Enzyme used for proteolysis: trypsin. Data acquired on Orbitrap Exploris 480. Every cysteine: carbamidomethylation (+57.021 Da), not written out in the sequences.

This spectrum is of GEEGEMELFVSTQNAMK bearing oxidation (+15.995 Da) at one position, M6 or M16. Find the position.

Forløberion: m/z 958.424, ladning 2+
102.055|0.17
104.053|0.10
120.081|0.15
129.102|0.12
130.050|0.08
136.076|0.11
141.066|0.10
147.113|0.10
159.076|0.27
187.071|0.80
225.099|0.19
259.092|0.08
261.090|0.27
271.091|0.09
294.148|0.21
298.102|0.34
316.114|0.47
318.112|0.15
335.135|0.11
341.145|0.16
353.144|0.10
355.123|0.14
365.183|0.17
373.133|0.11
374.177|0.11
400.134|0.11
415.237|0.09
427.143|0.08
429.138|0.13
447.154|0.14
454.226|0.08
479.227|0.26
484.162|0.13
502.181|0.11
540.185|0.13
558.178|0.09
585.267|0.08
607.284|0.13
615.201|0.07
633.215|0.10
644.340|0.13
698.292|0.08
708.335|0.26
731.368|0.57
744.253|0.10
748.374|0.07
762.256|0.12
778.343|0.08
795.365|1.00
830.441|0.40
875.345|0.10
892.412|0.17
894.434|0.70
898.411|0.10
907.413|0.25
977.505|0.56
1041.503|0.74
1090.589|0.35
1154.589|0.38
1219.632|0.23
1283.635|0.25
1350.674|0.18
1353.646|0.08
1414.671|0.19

Position of the modification: M16. Written out: GEEGEMELFVSTQNAM(+15.99)K. Judged by y(7) at 795.365, y(8) at 894.434 and y(9) at 1041.503, the fit is to M16 and not to M6.

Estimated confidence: firm
Ion assignments:
795.365,y(7)
187.071,b(2)
1041.503,y(9)
894.434,y(8)
731.368,y(7)-CH4SO
977.505,y(9)-CH4SO
316.114,b(3)
830.441,y(8)-CH4SO
1154.589,y(10)
1090.589,y(10)-CH4SO
298.102,b(3)-H2O
261.090,internal EM
159.076,a(2)
708.335,y(6)
479.227,y(4)
1283.635,y(11)
1219.632,y(11)-CH4SO
294.148,y(2)
1414.671,y(12)
1350.674,y(12)-CH4SO
365.183,y(3)
102.055,Imm-E
318.112,internal GEM
120.081,Imm-F
355.123,b(4)-H2O
447.154,internal EGEM
607.284,y(5)
644.340,y(6)-CH4SO
484.162,b(5)-H2O
762.256,b(7)
129.102,y(1)-H2O
373.133,b(4)
502.181,b(5)
633.215,b(6)
875.345,b(8)
744.253,b(7)-H2O
147.113,y(1)
104.053,Imm-M
778.343,y(7)-NH3
259.092,internal EE
615.201,b(6)-H2O